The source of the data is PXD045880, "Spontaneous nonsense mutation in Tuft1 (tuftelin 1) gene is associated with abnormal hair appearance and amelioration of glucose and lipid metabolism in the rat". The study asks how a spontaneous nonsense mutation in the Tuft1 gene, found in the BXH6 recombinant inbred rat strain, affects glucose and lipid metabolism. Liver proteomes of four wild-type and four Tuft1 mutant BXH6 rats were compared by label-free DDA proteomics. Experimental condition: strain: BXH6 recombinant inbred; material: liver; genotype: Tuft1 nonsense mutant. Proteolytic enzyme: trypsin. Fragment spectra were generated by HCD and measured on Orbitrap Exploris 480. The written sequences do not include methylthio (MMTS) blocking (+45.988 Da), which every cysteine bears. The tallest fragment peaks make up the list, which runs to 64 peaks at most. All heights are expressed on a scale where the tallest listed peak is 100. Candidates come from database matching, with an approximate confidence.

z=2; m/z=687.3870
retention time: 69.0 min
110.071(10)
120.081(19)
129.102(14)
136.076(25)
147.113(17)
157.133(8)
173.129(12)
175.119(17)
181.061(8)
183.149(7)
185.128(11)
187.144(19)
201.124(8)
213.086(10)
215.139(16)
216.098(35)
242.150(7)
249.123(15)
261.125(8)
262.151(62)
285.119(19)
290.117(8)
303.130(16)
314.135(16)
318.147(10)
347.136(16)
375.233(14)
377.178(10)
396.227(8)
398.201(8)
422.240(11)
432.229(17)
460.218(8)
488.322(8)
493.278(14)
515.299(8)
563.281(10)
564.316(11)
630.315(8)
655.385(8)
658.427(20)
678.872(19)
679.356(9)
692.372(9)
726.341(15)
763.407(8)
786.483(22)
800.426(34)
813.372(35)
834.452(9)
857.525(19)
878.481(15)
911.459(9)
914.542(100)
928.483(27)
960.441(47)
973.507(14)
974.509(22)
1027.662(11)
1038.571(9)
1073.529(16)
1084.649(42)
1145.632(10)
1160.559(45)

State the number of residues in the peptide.
Peptide length = 14 residues.

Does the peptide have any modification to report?
Modified: yes (oxidation on M3).

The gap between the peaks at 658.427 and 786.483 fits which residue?
The gap comes to 128.056. The residue that fits is glutamine (Q), residue mass 128.059.

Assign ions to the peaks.
y1 at 175.119; y2 at 262.151; y3 at 375.233; y4 at 488.322; y6 at 658.427; y7 at 786.483; y8 at 857.525; y9 at 914.542; y11 at 1084.649; b3 at 290.117; b4 at 347.136; b5 at 460.218; b5-CH4SO at 396.227; a5 at 432.229; prec-CH4SO++ at 655.385; prec-NH3++ at 678.872; internal LGA at 242.150; internal M(ox)GL at 318.147

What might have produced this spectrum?
AAM(ox)GLGAQGLILSR (very high)

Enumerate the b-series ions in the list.
b3, b4 and b5.

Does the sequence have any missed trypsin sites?
It has none.